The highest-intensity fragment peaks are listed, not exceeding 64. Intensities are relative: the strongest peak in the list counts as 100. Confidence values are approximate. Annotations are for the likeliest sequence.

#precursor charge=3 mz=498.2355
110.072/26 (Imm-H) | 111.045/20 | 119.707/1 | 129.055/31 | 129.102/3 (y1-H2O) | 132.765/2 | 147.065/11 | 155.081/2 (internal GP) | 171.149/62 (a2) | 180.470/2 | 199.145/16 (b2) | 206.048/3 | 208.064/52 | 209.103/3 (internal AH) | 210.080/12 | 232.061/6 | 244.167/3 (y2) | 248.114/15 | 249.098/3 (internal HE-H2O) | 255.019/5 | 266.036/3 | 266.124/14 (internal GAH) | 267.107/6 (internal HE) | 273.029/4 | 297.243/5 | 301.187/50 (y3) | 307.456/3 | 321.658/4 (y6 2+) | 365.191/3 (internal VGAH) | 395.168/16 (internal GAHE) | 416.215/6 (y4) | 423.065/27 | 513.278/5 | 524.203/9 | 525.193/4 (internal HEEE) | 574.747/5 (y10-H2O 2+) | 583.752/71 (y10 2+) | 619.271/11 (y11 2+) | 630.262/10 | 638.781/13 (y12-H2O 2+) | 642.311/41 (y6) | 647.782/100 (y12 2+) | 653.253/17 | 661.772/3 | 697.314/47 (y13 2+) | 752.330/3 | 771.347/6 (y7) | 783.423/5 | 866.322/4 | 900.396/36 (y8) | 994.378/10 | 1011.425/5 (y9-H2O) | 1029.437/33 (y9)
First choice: VVGAHEEEPEDGPK [99%]
Modifications: none | Elemental formula: C63H97N17O25 | Calculated monoisotopic mass: 1491.6842 Da | Precursor error: +0.3 ppm | Matched intensity: 69% | Protein match: Substance-P receptor (TACR1, P25103) | Taxon: Homo sapiens

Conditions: Taxonomy: Homo sapiens. Precursors were fragmented using HCD.